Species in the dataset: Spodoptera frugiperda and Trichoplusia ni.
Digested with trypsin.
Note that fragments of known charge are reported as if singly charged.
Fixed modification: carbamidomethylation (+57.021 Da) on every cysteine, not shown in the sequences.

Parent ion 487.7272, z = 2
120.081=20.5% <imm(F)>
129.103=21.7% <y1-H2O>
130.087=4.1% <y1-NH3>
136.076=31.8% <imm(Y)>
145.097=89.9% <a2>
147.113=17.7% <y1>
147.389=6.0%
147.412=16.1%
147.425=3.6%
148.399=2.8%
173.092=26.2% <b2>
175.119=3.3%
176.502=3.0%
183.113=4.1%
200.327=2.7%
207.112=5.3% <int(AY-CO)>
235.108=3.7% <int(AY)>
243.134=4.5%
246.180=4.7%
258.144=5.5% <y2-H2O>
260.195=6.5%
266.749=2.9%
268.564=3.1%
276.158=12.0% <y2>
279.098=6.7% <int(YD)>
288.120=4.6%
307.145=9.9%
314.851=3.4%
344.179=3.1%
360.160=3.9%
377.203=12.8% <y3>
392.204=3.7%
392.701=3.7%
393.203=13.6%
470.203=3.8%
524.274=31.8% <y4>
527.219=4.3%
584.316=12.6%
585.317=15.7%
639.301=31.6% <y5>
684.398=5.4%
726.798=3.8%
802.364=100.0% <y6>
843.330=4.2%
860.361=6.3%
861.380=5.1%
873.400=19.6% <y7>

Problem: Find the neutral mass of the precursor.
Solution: Result 973.440 Da; calc: (m/z − 1.00728) × 2.

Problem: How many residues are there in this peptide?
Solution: The peptide is 8 residues long.

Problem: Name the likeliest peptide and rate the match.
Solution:
1. TAYDFTEK (prob. 99%)